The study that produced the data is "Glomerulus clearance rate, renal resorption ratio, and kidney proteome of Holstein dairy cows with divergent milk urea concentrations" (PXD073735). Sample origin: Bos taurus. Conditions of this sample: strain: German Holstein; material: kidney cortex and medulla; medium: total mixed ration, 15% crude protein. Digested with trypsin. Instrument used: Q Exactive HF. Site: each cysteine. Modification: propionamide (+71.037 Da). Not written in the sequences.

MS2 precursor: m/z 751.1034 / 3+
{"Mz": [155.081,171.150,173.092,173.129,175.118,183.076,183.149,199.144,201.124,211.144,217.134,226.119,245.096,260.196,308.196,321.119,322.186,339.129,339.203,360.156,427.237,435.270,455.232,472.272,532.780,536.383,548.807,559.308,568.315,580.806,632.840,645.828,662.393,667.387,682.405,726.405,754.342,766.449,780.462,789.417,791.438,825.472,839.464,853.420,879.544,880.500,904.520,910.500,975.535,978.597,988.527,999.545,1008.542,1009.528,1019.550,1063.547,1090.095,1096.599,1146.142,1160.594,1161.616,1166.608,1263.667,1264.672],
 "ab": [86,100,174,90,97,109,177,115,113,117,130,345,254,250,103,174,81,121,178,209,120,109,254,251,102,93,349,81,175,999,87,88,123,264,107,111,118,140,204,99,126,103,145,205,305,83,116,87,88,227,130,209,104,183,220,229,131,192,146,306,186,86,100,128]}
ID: VVLPM(ox)PILVLPPIVMSM(ox)LEK (low, 55%) / VVLPM(ox)PILVLPPIVM(ox)SMLEK (very low, 35%)
Source protein: Sidoreflexin (SFXN5, A0A3Q1MSZ0)
Taxon: Bos taurus
Measured neutral mass: 2250.288 Da
Explained peaks for the leading candidate: y_6 at 754.342; y_7 at 853.420; y_9 at 1063.547; y_10 at 1160.594; y_10++ at 580.806; b_2 at 199.144; b_7 at 766.449; b_8 at 879.544; b_9 at 978.597; y_4-CH4SO at 472.272; y_5-CH4SO at 559.308; y_7-CH4SO at 789.417; y_9-CH4SO at 999.545; y_10-CH4SO at 1096.599; y_10-CH4SO++ at 548.807; y_14-NH3++ at 791.438; a_2 at 171.150; internal LPP at 308.196; internal LPM(ox)P at 455.232; internal PM(ox)PIL at 568.315